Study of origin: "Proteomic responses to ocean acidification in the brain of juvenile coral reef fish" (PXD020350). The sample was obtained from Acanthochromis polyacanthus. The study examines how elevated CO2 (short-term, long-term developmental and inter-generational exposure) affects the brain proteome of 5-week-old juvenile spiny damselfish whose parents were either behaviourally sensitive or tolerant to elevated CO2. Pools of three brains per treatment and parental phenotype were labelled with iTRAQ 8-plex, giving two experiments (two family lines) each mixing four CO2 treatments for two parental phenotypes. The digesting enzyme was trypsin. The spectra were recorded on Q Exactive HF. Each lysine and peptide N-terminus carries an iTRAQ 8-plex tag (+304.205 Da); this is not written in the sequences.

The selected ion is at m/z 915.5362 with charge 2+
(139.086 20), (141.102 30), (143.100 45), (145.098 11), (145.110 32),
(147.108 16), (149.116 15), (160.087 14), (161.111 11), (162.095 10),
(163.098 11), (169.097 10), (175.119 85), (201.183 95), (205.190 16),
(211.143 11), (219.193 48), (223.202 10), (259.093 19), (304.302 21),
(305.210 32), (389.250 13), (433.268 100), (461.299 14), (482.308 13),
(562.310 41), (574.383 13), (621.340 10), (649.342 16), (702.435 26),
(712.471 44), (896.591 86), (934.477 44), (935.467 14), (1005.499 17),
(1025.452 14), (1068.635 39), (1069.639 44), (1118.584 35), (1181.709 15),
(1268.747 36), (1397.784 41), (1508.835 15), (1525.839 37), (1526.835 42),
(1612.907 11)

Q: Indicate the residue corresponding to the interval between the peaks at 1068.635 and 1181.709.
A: Delta = 113.074; match: leucine or isoleucine (L/I) (residue mass 113.084).

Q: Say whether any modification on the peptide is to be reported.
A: No, none to report.

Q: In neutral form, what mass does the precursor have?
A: With 1.00728 as the proton mass, (m/z − 1.00728) × 2 = 1829.058 Da.

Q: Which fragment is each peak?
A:
| m/z | ion |
|---|---|
| 175.12 | y1 |
| 211.14 | LP internal |
| 305.21 | intact tag |
| 389.25 | y3 |
| 433.27 | b1 |
| 562.31 | b2 |
| 621.34 | a3 |
| 649.34 | b3 |
| 712.47 | y6 |
| 896.59 | y8 |
| 934.48 | b6 |
| 1005.50 | b7 |
| 1068.64 | y10 |
| 1069.64 | y10 isotope |
| 1118.58 | b8 |
| 1181.71 | y11 |
| 1268.75 | y12 |
| 1397.78 | y13 |

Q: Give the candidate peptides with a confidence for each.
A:
  QESLGDALPLIITR (99%)

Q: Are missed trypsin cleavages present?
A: None were missed.